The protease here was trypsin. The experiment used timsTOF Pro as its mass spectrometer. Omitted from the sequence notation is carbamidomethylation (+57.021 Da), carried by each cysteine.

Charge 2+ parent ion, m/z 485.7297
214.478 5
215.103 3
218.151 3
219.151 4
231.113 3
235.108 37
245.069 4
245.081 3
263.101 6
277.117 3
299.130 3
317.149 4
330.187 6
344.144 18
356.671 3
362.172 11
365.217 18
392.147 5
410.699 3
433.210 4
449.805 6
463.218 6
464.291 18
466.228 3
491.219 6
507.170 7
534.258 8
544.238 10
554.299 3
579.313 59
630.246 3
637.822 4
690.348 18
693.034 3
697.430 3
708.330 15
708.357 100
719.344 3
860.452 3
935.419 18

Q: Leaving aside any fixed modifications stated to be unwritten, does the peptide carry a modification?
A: No reportable modification.

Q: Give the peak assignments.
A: 218.151 (y2); 365.217 (y3); 464.291 (y4); 579.313 (y5); 708.357 (y6); 263.101 (b2); 392.147 (b3); 507.170 (b4); 690.348 (y6-H2O); 235.108 (a2); 215.103 (internal DV); 277.117 (internal FE); 344.144 (internal EDV); 362.172 (internal DVF); 433.210 (internal DVFA)

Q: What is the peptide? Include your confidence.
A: DFEDVFAK
Reliability: 0.99
Runners-up: none

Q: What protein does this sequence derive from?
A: Glutamyl-tRNA(Gln) amidotransferase subunit A (gatA, Q577Z3), residues 392 to 399.

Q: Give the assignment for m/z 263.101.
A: It is b2 at m/z 263.101: the first 2 residues (DF), charge 1+.